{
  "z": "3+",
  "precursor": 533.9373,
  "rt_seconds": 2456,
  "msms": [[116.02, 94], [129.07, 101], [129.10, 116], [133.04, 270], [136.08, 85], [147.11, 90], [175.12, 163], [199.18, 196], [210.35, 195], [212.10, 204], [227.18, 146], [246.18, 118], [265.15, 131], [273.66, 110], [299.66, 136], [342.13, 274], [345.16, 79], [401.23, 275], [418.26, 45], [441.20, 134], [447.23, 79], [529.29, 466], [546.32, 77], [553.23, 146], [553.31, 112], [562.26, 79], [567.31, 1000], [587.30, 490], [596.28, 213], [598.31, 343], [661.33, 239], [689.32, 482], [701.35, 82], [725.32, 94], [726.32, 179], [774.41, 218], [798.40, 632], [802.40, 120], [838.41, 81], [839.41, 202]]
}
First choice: RLMQC[Carbamidomethyl]LPNPEDVK, confident
Molecular formula: C67H114N20O21S2 | Calculated monoisotopic mass: 1598.7909 Da | Precursor error: -0.5 ppm | Share of listed intensity explained: 53% | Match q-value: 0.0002 | Protein: C4b-binding protein alpha chain (C4BPA, P04003) | Protein positions: 554-566 | Neutral mass: 1598.790 Da | Residues whose order the peaks leave open: R1-M3, P9-D11
Peak labels:
- y7+, 798.40
- y5+, 587.30
- b5+, 689.32
- b4+, 529.29
- b3+, 401.23
- PED internal, 342.13
- imm(C(cam)), 133.04
- a5+, 661.33
- a6+, 774.41
- PNPED internal, 553.23
- PEDV internal, 441.20
- b4++, 265.15
- b6+, 802.40
- y2+, 246.18
- y1-H2O+, 129.10
- y1+, 147.11
- y6+, 701.35
- b5++, 345.16
Apparently also in the isolation window: LLIYDASNR (2+), giving y1+ 175.12, b2+ 227.18, y4+ 447.23, y5+ 562.26, y6+ 725.32, y7+ 838.41

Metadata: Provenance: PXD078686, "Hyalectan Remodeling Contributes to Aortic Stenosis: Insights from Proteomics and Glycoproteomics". Sample: Homo sapiens. Recorded for this sample: material: aortic valve leaflet; extract: 4 M guanidine hydrochloride extract (core matrisome), deglycosylated. Proteolysis was carried out with trypsin. The mass spectrometer used was Q Exactive HF, with HCD as the fragmentation method.